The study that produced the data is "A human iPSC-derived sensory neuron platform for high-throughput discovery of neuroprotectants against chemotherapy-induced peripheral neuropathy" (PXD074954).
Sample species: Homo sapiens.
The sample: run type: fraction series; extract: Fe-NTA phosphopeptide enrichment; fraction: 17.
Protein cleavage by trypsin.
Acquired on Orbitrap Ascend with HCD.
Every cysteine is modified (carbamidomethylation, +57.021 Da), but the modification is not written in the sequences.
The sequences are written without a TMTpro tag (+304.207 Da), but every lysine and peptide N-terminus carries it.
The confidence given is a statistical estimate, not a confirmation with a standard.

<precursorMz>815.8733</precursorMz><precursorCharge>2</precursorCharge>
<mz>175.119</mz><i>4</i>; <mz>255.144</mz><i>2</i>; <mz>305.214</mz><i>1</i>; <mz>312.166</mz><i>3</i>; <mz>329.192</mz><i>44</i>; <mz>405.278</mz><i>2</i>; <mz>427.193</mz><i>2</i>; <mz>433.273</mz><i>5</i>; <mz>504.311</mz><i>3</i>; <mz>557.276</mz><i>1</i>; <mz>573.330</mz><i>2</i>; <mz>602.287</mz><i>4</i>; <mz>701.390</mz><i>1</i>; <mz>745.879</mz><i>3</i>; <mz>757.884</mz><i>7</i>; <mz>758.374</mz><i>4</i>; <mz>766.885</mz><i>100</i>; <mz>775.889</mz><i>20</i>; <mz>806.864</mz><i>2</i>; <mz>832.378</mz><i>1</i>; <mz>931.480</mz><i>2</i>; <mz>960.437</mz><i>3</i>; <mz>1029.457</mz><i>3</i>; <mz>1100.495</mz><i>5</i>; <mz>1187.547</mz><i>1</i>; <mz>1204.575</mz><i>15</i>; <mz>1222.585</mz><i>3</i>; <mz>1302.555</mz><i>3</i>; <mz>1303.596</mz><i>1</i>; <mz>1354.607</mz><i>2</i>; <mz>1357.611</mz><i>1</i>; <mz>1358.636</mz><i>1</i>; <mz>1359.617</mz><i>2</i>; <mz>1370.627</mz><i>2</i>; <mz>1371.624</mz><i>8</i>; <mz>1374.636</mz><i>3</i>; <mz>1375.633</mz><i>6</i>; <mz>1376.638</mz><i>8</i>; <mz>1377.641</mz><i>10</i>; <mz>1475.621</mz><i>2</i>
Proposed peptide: QAS[+79.9663]QTESADGPR - 0.99
Modified residues: phosphorylation on S3
Formula: C56[13C]7H105N18[15N]2O28P
Calculated monoisotopic mass: 1629.7320 Da
Error: +0.0 ppm
Matched intensity: 71%
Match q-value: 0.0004
Protein match: KICSTOR complex protein SZT2 (SZT2, Q5T011)
Position in protein: 1223-1234
Order not shown by the fragments: T5-E6, S7-D9, G10-P11
Ion assignments: 175.119 = y1, 329.192 = y3, 602.287 = y6, 832.378 = y8, 960.437 = y9, 433.273 = b1, 504.311 = b2, 1029.457 = b6, 1302.555 = b9, 255.144 = y2-NH3, 312.166 = y3-NH3, 427.193 = y4-NH3, 1100.495 = y11-H3PO4, 573.330 = b3-H3PO4, 701.390 = b4-H3PO4, 931.480 = b6-H3PO4, 1204.575 = b9-H3PO4, 405.278 = a1, 766.885 = precursor-H3PO4++, 806.864 = precursor-H2O++, 305.214 = tag ion